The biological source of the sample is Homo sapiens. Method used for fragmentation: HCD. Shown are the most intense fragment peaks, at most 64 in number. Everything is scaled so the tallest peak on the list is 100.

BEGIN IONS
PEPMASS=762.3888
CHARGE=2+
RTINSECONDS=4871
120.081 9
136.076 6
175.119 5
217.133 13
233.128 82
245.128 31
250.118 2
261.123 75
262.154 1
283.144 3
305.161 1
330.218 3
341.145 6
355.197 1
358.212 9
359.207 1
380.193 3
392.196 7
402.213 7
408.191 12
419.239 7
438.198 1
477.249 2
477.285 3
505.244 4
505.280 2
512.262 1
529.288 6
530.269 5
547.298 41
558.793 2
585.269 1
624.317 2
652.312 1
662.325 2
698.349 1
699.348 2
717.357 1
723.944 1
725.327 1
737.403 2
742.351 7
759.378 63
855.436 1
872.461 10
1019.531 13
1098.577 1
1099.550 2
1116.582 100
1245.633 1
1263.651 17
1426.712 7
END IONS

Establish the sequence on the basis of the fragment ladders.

For the precursor at m/z 762.3888 in charge state 2+, the neutral mass is 1522.763 Da.

y series (read from the C-terminus; start 19.018, water plus a proton):
y1 175.119: +156.101 = R
y3 419.239: +244.120 = a gap, perhaps F + P, or L/I + M
y4 547.298: +128.059 = Q
y5 662.325: +115.027 = D
y6 759.378: +97.053 = P
y7 872.461: +113.083 = L/I
y8 1019.531: +147.070 = F
y9 1116.582: +97.051 = P
y10 1263.651: +147.069 = F
y11 1426.712: +163.061 = Y
The last y ion falls 97.06 short of MH+, which corresponds to P

The b-ion series, read from the N-terminus, with a start of 1.007 (one proton):
b2 261.123: +260.116 = a gap, perhaps L/I + M(+15.99), or P + Y
b3 408.191: +147.068 = F
b4 505.244: +97.053 = P
b5 652.312: +147.068 = F

So far the sequence reads PYFPFLPDQ{244.120}R, with masses in place of the unread parts. Mass does not tell L from I, so L stands for either.

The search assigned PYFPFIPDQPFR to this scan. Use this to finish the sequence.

244.120 = PF (calculated 244.121)
Calculated mass 1522.761 Da; observed 1522.763 Da.

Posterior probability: 0.99
Explained peaks:
* 120.081 = immonium F
* 136.076 = immonium Y
* 175.119 = y1
* 217.133 = int. FP-CO
* 233.128 = a2
* 245.128 = int. FP
* 261.123 = b2
* 305.161 = y2-NH3
* 341.145 = int. PDQ
* 358.212 = int. PFI
* 380.193 = y6^2
* 392.196 = int. FPF
* 402.213 = y3-NH3
* 408.191 = b3
* 419.239 = y3
* 438.198 = int. PDQP
* 477.249 = a4
* 505.244 = b4
* 505.280 = int. FPFI
* 529.288 = y4-H2O
* 530.269 = y4-NH3
* 547.298 = y4
* 558.793 = y9^2
* 585.269 = int. PDQPF
* 624.317 = a5
* 652.312 = b5
* 662.325 = y5
* 698.349 = int. PFIPDQ
* 742.351 = y6-NH3
* 759.378 = y6
* 855.436 = y7-NH3
* 872.461 = y7
* 1019.531 = y8
* 1098.577 = y9-H2O
* 1099.550 = y9-NH3
* 1116.582 = y9
* 1245.633 = y10-H2O
* 1263.651 = y10
* 1426.712 = y11